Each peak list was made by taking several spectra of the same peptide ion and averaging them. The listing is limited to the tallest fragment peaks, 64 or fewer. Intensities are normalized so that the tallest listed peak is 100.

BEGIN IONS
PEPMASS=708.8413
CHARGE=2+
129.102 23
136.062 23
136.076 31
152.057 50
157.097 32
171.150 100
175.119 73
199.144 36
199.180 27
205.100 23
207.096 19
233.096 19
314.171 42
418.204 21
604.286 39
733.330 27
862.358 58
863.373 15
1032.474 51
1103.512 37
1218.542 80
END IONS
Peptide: VVDAGIEEWGADR
Est. probability: 0.99
Elemental formula: C61H93N17O22; Calculated monoisotopic mass: 1415.6681 Da; Share of listed intensity explained: 61%; Backbone bonds with an ion: 7 of 12; Protein: N-ethylmaleimide reductase (nemA, P77258); Residues the ladder does not order: G5-E7, G10-D12
Identified fragments: y1 +R = 175.12, y4 +GAD = 418.20, y5 +W = 604.29, y6 +E = 733.33, y9 +GIE = 1032.47, y10 +A = 1103.51, y11 +D = 1218.54, b2 +VV = 199.14, b3 +D = 314.17, a2 = 171.15

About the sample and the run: Source organism: Escherichia coli. The experiment used HCD for fragmentation.